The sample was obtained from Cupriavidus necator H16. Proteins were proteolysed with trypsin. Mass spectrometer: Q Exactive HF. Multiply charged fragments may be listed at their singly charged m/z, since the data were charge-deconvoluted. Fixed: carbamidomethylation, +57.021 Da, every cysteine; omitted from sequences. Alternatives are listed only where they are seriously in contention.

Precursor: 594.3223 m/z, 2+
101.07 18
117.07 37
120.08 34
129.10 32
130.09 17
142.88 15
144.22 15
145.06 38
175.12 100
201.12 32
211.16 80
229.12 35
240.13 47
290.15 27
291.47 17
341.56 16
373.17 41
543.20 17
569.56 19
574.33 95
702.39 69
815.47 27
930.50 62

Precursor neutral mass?
Multiplying (m/z − 1.00728) by 2 gives a neutral mass of 1186.630 Da.

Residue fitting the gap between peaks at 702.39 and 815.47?
Difference 113.08, in line with leucine or isoleucine (L/I) (residue mass 113.08).

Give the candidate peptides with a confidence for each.
#1 GSLDLQGVKDR, probability 99%

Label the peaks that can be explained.
101.07 is imm. Q | 117.07 is a2 | 145.06 is b2 | 175.12 is y1 | 201.12 is internal SL | 229.12 is internal LD | 240.13 is b3-H2O | 290.15 is y2 | 373.17 is b4 | 574.33 is y5 | 702.39 is y6 | 815.47 is y7 | 930.50 is y8

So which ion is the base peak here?
The ion at m/z 175.12 is y1, corresponding to the last residue (R), charge 1+.

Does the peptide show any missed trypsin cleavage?
Number missed: 1, directly after K9.